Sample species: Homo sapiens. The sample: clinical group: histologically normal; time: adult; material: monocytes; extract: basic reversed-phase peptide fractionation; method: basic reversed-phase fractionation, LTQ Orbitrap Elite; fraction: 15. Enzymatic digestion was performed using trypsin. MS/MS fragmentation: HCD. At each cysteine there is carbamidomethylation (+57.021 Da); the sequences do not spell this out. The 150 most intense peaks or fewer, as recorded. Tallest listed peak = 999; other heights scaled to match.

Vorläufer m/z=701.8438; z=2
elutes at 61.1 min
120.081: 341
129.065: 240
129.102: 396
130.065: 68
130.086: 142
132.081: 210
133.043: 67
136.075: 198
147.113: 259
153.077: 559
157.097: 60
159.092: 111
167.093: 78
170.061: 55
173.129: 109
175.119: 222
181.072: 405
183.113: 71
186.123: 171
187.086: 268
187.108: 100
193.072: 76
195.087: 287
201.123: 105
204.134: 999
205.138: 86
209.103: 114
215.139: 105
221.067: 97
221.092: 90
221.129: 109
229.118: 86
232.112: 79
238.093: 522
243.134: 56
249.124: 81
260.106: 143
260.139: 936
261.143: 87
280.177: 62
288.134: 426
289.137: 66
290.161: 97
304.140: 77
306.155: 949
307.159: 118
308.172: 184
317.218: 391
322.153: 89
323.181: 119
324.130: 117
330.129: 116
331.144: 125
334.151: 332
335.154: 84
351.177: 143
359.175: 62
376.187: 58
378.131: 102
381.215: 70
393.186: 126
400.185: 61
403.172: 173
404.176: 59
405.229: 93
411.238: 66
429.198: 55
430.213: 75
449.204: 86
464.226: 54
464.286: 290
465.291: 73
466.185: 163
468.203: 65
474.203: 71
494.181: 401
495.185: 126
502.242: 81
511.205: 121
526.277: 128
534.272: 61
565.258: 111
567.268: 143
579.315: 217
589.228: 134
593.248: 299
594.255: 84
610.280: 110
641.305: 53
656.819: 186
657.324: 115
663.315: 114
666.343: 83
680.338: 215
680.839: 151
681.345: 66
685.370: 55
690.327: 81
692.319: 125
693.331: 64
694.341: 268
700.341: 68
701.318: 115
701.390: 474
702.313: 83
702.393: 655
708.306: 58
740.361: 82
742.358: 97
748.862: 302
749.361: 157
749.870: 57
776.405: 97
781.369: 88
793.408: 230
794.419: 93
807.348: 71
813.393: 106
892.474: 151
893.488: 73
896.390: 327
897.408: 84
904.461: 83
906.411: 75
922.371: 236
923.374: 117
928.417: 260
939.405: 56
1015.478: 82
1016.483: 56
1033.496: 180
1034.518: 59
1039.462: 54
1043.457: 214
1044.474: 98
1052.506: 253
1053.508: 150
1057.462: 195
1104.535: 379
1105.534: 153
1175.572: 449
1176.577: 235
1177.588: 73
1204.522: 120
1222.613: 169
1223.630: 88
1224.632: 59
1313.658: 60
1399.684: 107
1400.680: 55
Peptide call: [Carbamyl]-HGICVVDDFLGK
Assignment confidence: confident, 99%
Chemical formula: C61H95N17O19S | Monoisotopic mass: 1401.6711 Da | Precursor error: +1.4 ppm | Intensity explained: 30% | Organism: Homo sapiens | Precursor neutral mass: 1401.673 Da | Order not shown by the fragments: none
Ions assigned:
147.113 y1
204.134 y2
317.218 y3
464.286 y4
579.315 y5
694.341 y6
793.408 y7
892.474 y8
1052.506 y9
1222.613 y11
181.072 b1
238.093 b2
351.177 b3
511.205 b4
610.280 b5
939.405 b8
129.102 y1-18
130.086 y1-17
186.123 y2-18
187.108 y2-17
153.077 a1
323.181 a3
693.331 precursor-17^2
330.129 internal VDD
331.144 internal GIC
359.175 internal CVV
376.187 internal DFL
378.131 internal DDF
429.198 internal VVDD
430.213 internal GICV
474.203 internal CVVD
120.081 immonium F
133.043 immonium C(cam)
205.138 y2 isotope
465.291 y4 isotope
1053.508 y9 isotope